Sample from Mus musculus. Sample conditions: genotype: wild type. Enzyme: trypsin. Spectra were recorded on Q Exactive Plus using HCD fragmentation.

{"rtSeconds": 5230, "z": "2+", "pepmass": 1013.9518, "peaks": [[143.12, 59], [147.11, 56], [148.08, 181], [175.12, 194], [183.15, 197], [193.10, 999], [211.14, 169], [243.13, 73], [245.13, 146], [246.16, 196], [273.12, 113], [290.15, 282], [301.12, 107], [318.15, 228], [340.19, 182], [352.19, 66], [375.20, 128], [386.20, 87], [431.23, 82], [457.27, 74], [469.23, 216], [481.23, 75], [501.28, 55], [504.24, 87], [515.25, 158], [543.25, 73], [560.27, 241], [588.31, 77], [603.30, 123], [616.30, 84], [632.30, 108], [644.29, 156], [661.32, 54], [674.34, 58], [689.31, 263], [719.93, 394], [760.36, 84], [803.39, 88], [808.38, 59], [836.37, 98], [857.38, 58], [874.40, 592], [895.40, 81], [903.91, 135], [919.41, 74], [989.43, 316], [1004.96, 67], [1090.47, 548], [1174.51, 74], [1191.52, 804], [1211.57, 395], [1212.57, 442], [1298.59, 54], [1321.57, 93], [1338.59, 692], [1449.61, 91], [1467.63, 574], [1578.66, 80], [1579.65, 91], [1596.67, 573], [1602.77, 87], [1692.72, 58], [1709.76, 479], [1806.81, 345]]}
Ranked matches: {"[Carbamidomethyl]-YPLEEFTTDNQQEEAR": "likely"}
Measured neutral mass: 2025.889 Da
Annotated peaks: 175.12 [y1]; 246.16 [y2]; 375.20 [y3]; 504.24 [y4]; 632.30 [y5]; 760.36 [y6]; 874.40 [y7]; 989.43 [y8]; 1090.47 [y9]; 1191.52 [y10]; 1338.59 [y11]; 1467.63 [y12]; 1596.67 [y13]; 1709.76 [y14]; 1806.81 [y15]; 903.91 [y15++]; 318.15 [b2]; 431.23 [b3]; 560.27 [b4]; 689.31 [b5]; 836.37 [b6]; 857.38 [y7-NH3]; 1321.57 [y11-NH3]; 1449.61 [y12-H2O]; 1578.66 [y13-H2O]; 1579.65 [y13-NH3]; 1692.72 [y14-NH3]; 895.40 [y15-NH3++]; 919.41 [b7-H2O]; 193.10 [a1]; 290.15 [a2]; 661.32 [a5]; 808.38 [a6]; 183.15 [internal PL-CO]; 211.14 [internal PL]; 243.13 [internal LE]; 340.19 [internal PLE]; 469.23 [internal PLEE]; 616.30 [internal PLEEF]